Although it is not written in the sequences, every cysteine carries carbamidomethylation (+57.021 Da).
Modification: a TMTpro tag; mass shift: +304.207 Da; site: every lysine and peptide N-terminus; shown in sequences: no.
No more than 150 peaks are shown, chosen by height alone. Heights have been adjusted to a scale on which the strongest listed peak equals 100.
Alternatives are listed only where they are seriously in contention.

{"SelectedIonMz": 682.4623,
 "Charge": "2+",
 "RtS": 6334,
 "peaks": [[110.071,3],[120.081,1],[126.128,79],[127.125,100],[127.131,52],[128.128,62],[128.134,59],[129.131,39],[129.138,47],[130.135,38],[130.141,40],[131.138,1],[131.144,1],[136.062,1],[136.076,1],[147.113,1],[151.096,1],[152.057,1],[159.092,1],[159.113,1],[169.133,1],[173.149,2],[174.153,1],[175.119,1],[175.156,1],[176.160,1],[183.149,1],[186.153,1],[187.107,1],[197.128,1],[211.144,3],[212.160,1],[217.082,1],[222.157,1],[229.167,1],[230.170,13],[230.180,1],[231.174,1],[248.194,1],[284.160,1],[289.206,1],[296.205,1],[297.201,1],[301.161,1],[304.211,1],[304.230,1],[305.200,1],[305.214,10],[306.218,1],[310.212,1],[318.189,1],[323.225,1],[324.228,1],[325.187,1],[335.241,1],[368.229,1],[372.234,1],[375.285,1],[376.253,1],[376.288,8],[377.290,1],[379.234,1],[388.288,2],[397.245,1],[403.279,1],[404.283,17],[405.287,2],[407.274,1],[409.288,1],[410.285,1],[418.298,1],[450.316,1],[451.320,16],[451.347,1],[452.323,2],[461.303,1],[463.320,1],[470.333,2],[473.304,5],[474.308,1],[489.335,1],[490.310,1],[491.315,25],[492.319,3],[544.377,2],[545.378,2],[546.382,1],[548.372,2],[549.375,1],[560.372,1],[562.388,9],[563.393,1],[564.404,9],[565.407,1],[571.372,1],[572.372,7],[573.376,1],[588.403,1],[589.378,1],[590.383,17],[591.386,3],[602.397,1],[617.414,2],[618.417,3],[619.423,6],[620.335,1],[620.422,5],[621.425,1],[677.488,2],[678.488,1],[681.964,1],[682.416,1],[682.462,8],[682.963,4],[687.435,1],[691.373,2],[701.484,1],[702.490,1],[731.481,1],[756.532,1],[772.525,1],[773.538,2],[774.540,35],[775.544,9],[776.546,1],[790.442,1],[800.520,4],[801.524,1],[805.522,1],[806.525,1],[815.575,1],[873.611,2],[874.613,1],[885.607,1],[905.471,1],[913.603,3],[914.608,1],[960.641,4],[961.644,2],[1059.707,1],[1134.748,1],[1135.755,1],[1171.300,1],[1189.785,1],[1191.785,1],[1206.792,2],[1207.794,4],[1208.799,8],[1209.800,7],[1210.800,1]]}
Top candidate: VSVPLLK
Confidence: confident
Runners-up: none found
PTMs: only the fixed ones | Calculated monoisotopic mass: 1362.9096 Da | Mass error: +0.4 ppm | Matched intensity: 86% | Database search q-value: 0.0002
Fragment ions:
  126.128 tag reporter
  127.125 tag reporter
  127.131 tag reporter
  128.128 tag reporter
  128.134 tag reporter
  129.131 tag reporter
  129.138 tag reporter
  130.135 tag reporter
  130.141 tag reporter
  131.138 tag reporter
  131.144 tag reporter
  159.113 internal SV-CO
  169.133 internal VP-CO
  183.149 internal PL-CO
  187.107 internal SV
  197.128 internal VP
  211.144 internal PL
  284.160 internal SVP
  305.214 intact tag
  306.218 intact tag isotope
  310.212 internal VPL
  324.228 internal PLL
  376.288 a1
  377.290 a1 isotope
  397.245 internal SVPL
  404.283 b1
  405.287 b1 isotope
  451.320 y1
  452.323 y1 isotope
  463.320 a2
  473.304 b2-H2O
  474.308 b2-H2O isotope
  491.315 b2
  492.319 b2 isotope
  562.388 a3
  563.393 a3 isotope
  564.404 y2
  565.407 y2 isotope
  572.372 b3-H2O
  573.376 b3-H2O isotope
  590.383 b3
  591.386 b3 isotope
  677.488 y3
  678.488 y3 isotope
  682.462 parent²⁺
  682.963 parent²⁺ isotope
  687.435 b4
  756.532 y4-H2O
  772.525 a5
  774.540 y4
  775.544 y4 isotope
  776.546 y4 2nd isotope
  800.520 b5
  801.524 b5 isotope
  873.611 y5
  874.613 y5 isotope
  885.607 a6
  913.603 b6
  914.608 b6 isotope
  960.641 y6
  961.644 y6 isotope

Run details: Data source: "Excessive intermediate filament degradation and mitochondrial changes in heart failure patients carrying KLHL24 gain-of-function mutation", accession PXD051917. Sample species: Homo sapiens. Cleavage enzyme: trypsin. Note that the data were acquired on Orbitrap Exploris 480 with HCD fragmentation.